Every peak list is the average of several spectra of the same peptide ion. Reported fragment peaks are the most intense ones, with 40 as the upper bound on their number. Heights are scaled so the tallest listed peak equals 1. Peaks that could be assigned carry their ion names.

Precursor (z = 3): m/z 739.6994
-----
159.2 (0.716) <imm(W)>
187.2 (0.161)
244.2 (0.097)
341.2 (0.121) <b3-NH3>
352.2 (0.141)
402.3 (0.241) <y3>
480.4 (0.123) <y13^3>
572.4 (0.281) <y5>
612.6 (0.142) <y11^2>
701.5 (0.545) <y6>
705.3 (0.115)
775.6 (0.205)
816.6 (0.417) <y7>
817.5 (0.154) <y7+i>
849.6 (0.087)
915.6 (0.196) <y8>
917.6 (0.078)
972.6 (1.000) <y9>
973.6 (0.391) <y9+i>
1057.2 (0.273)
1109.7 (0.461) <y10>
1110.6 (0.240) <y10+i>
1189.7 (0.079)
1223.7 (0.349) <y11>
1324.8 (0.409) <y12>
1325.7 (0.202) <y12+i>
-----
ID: NWGFFQLTNHGVDEAVVQR, 99%
Chemical formula: C100H145N29O29
Calculated monoisotopic mass: 2216.0763 Da
Backbone bonds with an ion: 10 of 18
Residues the ladder does not order: N1-Q6, A15-V16, V17-R19

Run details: Species of origin: Zea mays. Spectra were acquired by HCD fragmentation. Expect fragment mass errors of up to 0.5 m/z.